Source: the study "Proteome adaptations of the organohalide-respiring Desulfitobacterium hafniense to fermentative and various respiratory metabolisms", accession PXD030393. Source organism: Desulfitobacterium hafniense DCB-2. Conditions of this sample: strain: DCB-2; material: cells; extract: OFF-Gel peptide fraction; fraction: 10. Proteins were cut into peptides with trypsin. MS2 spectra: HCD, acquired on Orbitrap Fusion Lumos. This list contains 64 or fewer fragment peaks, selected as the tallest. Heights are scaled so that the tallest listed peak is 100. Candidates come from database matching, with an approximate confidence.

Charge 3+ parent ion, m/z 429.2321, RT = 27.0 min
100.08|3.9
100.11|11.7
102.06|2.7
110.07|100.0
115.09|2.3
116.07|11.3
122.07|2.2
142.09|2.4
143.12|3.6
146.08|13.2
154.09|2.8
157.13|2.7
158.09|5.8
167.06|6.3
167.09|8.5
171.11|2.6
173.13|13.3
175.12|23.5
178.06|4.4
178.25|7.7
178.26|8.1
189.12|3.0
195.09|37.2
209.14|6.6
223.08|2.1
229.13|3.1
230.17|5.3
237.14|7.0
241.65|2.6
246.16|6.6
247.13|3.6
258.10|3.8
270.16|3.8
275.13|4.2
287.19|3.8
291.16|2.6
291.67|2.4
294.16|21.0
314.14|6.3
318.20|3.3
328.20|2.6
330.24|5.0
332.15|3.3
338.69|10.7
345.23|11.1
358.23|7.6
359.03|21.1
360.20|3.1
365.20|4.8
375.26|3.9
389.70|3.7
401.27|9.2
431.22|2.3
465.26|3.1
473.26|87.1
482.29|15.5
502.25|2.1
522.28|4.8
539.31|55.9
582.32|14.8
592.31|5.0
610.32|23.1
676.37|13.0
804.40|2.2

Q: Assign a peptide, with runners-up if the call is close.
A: [TMT6plex]-GADHHGHVAR - almost certain

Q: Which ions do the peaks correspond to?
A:
| m/z | ion |
|---|---|
| 110.07 | imm(H) |
| 143.12 | VA-CO internal |
| 158.09 | y_1-NH3 |
| 167.09 | HG-CO internal |
| 171.11 | VA internal |
| 175.12 | y_1 |
| 195.09 | HG internal |
| 209.14 | HV-CO internal |
| 229.13 | y_2-NH3 |
| 230.17 | cleaved tag |
| 237.14 | HV internal |
| 241.65 | y_4²⁺ |
| 246.16 | y_2 |
| 247.13 | HH-CO internal |
| 270.16 | y_5²⁺ |
| 275.13 | HH internal |
| 287.19 | b_1 |
| 294.16 | GHV internal |
| 328.20 | y_3-NH3 |
| 330.24 | a_2 |
| 332.15 | HHG internal |
| 338.69 | y_6²⁺ |
| 345.23 | y_3 |
| 358.23 | b_2 |
| 365.20 | GHVA internal |
| 431.22 | HGHV internal |
| 465.26 | y_4-NH3 |
| 473.26 | b_3 |
| 482.29 | y_4 |
| 522.28 | y_5-NH3 |
| 539.31 | y_5 |
| 582.32 | a_4 |
| 592.31 | b_4-H2O |
| 610.32 | b_4 |
| 676.37 | y_6 |
| 804.40 | b_6 |

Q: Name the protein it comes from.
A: Arginine--tRNA ligase (argS, B8FZ89), residues 343 to 352.

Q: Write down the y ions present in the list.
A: y1, y2, y3, y4, y5 and y6.